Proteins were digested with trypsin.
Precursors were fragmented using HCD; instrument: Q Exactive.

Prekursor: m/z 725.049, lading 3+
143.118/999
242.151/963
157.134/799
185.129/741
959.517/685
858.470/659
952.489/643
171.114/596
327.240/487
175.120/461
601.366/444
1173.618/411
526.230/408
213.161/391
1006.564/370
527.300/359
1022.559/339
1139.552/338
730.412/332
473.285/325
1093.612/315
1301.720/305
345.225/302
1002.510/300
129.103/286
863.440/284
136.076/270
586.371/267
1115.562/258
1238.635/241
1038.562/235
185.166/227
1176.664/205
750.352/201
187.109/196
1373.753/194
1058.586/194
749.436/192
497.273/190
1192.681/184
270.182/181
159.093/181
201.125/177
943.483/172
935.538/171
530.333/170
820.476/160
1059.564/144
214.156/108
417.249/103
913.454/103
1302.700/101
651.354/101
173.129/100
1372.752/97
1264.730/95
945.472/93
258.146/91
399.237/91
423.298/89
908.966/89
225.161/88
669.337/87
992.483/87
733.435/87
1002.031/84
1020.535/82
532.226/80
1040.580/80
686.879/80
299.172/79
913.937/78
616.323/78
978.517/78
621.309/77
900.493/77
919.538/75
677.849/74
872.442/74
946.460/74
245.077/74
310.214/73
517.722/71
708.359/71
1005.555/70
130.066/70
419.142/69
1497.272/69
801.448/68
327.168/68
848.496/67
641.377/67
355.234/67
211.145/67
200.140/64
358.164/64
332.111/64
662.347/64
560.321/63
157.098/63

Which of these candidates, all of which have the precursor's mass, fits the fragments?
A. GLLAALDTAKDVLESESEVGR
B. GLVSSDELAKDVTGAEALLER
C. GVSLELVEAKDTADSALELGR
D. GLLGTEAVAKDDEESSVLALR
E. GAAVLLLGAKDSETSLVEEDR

The answer is B. A count of matched b and y ions gives 6 for A, 21 for B, 4 for C, 5 for D and 2 for E.

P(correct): 0.99
Matched peaks: 175.120 [y(1)] | 417.249 [y(3)] | 530.333 [y(4)] | 601.366 [y(5)] | 730.412 [y(6)] | 801.448 [y(7)] | 858.470 [y(8)] | 959.517 [y(9)] | 1058.586 [y(10)] | 1173.618 [y(11)] | 1301.720 [y(12)] | 651.354 [y(12)^2] | 1372.752 [y(13)] | 686.879 [y(13)^2] | 908.966 [y(17)^2] | 952.489 [y(18)^2] | 1002.031 [y(19)^2] | 171.114 [b(2)] | 270.182 [b(3)] | 872.442 [b(9)] | 1115.562 [b(11)] | 399.237 [y(3)-H2O] | 1040.580 [y(10)-H2O] | 943.483 [y(18)-H2O^2] | 677.849 [b(14)-H2O^2] | 143.118 [a(2)] | 258.146 [int. VTG] | 332.111 [int. SDE] | 358.164 [int. DEL] | 419.142 [int. SSDE]